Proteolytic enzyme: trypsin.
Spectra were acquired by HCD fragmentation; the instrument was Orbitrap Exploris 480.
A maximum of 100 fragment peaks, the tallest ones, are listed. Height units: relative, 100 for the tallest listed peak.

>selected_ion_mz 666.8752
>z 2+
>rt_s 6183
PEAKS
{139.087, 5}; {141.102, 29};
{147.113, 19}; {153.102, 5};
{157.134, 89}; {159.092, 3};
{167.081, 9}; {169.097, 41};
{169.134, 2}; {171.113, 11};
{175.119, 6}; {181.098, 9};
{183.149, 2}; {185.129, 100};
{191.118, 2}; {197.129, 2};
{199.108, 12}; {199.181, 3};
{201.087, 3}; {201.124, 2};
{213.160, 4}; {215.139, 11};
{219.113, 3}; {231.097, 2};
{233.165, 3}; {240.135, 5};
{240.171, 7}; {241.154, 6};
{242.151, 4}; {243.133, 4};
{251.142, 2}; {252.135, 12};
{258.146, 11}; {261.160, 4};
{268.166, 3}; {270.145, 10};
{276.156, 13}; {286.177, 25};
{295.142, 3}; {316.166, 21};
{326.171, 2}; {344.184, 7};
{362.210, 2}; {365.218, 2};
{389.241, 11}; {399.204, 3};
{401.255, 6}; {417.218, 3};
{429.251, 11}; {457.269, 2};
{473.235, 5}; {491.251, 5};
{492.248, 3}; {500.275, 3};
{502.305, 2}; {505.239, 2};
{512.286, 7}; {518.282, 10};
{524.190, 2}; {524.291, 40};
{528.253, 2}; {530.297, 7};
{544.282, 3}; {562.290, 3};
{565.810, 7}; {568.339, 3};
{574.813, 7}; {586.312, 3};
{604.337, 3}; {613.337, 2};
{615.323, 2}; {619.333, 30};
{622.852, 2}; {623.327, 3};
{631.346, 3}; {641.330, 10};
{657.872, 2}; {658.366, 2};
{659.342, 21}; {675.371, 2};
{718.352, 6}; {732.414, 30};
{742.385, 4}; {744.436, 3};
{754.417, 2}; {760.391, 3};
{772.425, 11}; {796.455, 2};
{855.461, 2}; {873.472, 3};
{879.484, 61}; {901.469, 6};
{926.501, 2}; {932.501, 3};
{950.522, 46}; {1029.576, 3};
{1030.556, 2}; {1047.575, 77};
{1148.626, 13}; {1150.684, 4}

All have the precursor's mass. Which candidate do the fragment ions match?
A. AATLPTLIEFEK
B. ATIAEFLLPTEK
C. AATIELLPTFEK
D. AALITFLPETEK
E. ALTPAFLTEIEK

E fits best. Per candidate, the matched b and y ions number 4 for A, 6 for B, 3 for C, 3 for D and 14 for E.

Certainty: confident
Annotated peaks: {"185.129": "b2", "157.134": "a2", "1047.575": "y9", "879.484": "y7", "950.522": "y8", "169.097": "PA internal", "524.291": "y9++", "732.414": "y6", "619.333": "y5", "141.102": "PA-CO internal", "286.177": "b3", "316.166": "PAF internal", "659.342": "PAFLTE internal", "147.113": "y1", "276.156": "y2", "1148.626": "y10", "199.108": "TP internal", "252.135": "TPA-H2O internal", "215.139": "LT internal", "389.241": "y3", "171.113": "TP-CO internal", "429.251": "PAFL internal", "258.146": "y2-H2O", "518.282": "y4", "270.145": "TPA internal", "181.098": "TP-H2O internal", "574.813": "y10++", "565.810": "y10-H2O++", "530.297": "PAFLT internal", "344.184": "LTE internal", "491.251": "FLTE internal", "261.160": "FL internal", "243.133": "EI internal", "417.218": "TPAF internal", "500.275": "y4-H2O", "219.113": "AF internal", "233.165": "FL-CO internal", "268.166": "b3-H2O", "231.097": "TE internal", "365.218": "b4-H2O", "658.366": "parent-NH3++", "657.872": "parent-H2O++", "197.129": "LT-H2O internal", "926.501": "b9-H2O", "191.118": "AF-CO internal", "457.269": "LTEI internal", "362.210": "FLT internal", "1030.556": "y9-NH3", "326.171": "LTE-H2O internal"}